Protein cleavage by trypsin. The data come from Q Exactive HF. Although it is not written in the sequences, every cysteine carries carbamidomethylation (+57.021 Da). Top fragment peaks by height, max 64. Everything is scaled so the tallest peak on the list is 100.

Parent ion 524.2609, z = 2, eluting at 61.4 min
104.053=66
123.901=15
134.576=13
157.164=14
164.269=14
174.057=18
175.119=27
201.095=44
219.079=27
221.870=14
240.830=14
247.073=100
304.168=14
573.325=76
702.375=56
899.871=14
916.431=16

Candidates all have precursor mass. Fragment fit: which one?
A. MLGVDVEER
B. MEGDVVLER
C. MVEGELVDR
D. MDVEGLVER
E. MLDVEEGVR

D. Matched b and y ion counts: 1 for A, 1 for B, 1 for C, 4 for D and 1 for E.

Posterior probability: 0.99
Peaks accounted for:
- immonium M, 104.053
- y1, 175.119
- a2, 219.079
- b2, 247.073
- y5, 573.325
- y6, 702.375